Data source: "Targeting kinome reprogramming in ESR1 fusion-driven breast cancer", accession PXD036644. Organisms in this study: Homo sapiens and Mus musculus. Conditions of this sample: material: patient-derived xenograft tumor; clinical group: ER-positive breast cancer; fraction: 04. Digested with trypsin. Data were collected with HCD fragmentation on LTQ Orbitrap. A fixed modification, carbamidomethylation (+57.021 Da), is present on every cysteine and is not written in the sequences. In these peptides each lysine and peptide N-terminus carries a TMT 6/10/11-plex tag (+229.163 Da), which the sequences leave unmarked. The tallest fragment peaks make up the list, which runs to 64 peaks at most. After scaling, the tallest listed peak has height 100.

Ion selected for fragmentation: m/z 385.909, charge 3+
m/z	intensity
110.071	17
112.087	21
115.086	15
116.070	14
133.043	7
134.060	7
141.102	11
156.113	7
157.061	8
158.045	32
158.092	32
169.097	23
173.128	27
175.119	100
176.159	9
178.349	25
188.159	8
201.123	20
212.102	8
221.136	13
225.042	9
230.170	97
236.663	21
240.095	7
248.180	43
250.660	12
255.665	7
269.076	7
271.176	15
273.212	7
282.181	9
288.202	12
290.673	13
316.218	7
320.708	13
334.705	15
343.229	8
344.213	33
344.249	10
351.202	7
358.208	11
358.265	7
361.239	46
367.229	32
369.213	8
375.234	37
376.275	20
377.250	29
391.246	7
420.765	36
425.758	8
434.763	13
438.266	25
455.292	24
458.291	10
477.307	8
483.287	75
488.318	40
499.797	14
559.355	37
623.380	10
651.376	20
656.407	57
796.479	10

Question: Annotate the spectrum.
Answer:
175.119: y1 +R
288.202: y2 +L
375.234: y3 +S
488.318: y4 +L
559.355: y5 +A
656.407: y6 +P
344.213: b1 +N
250.660: b2++ +R
334.705: b4++ +PA
391.246: b5++ +L
434.763: b6++ +S
158.092: y1-NH3
271.176: y2-NH3
358.208: y3-NH3
483.287: b2-NH3
290.673: b3-NH3++
651.376: b4-NH3
425.758: b6-H2O++
316.218: a1
141.102: int. PA-CO
169.097: int. PA
173.128: int. LS-CO
201.123: int. LS
282.181: int. PAL
369.213: int. PALS
112.087: R-NH3 immonium
230.170: intact tag

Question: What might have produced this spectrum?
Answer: NRPALSLR
ID confidence: 99%

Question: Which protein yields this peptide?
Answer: Very long chain fatty acid elongase 2 (ELOVL2, Q9NXB9, Homo sapiens), residues 58 to 65; the same sequence is also encoded elsewhere (other genes: 1).